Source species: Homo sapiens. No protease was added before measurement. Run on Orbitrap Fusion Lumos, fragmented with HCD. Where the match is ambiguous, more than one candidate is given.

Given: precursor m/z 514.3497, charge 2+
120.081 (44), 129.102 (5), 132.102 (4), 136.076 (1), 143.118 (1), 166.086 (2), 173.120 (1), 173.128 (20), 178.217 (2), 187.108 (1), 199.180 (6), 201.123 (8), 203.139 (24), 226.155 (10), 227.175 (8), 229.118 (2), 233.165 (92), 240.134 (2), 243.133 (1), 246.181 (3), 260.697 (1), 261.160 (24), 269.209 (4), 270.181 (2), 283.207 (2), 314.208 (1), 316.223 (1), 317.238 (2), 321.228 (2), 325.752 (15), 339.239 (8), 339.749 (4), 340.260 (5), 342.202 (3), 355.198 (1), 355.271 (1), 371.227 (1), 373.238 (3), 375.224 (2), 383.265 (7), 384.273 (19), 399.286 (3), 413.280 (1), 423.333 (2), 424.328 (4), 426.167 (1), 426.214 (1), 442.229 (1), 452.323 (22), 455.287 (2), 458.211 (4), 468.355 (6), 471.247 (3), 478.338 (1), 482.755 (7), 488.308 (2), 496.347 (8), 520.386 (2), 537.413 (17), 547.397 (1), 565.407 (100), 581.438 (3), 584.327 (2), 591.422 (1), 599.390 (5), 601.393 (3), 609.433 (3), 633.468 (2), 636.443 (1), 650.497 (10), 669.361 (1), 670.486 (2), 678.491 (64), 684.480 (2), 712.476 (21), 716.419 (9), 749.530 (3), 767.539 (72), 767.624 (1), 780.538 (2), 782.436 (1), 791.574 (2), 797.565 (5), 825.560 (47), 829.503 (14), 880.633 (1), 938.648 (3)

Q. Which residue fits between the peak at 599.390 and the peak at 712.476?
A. Gap: 113.086 | Match: leucine or isoleucine (L/I) | Residue mass: 113.084

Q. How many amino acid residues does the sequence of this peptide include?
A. Residues: 9.

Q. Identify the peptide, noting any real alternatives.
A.
#1 FLPKLLLLA - high

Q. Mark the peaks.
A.
m/z 203.139: y2 +LA
m/z 316.223: y3 +L
m/z 670.486: y6 +KLL
m/z 767.539: y7 +P
m/z 384.273: y7++
m/z 261.160: b2 +FL
m/z 599.390: b5 +PKL
m/z 712.476: b6 +L
m/z 825.560: b7 +L
m/z 413.280: b7++
m/z 938.648: b8 +L
m/z 233.165: a2
m/z 684.480: a6
m/z 797.565: a7
m/z 199.180: int LL-CO
m/z 226.155: int PK
m/z 227.175: int LL
m/z 339.239: int LPK
m/z 340.260: int LLL
m/z 355.271: int KLL
m/z 452.323: int LPKL
m/z 468.355: int KLLL
m/z 565.407: int PKLLL
m/z 678.491: int PKLLLL
m/z 120.081: imm F

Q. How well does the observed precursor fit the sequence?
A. The calculated m/z comes out at 514.3493, for an error of +0.7 ppm.